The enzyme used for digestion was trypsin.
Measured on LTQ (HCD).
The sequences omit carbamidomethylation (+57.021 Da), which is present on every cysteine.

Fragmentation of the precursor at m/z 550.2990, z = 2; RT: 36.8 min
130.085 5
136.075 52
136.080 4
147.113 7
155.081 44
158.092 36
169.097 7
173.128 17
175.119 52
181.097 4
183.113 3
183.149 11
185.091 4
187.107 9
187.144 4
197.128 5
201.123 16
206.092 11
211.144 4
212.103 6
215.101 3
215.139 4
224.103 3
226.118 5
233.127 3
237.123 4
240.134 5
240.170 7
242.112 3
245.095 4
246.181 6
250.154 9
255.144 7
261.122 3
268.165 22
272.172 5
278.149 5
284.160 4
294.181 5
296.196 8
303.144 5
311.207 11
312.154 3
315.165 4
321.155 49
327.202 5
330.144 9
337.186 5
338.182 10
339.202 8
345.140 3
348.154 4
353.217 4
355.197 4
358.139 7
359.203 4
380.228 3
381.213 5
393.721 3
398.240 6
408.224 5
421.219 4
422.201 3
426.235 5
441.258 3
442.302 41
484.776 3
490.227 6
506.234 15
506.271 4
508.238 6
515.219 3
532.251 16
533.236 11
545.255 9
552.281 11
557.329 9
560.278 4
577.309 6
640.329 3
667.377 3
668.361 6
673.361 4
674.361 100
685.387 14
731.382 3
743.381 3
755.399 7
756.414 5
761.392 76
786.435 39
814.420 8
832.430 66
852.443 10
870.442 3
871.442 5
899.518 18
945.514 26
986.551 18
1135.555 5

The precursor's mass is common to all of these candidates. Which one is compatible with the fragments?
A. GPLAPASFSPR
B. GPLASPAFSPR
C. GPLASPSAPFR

GPLASPAFSPR, candidate B.

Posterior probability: 99%
Ions assigned:
  155.081 b2
  158.092 y1-NH3
  169.097 internal-PA
  175.119 y1
  183.149 internal-PL-CO
  185.091 internal-SP
  211.144 internal-PL
  240.170 a3
  250.154 b3-H2O
  255.144 y2-NH3
  268.165 b3
  272.172 y2
  311.207 a4
  339.202 b4
  359.203 y3
  398.240 a5
  408.224 b5-H2O
  426.235 b5
  506.271 y4
  560.278 y5-NH3
  577.309 y5
  674.361 y6
  743.381 y7-H2O
  761.392 y7
  814.420 y8-H2O
  832.430 y8
  945.514 y9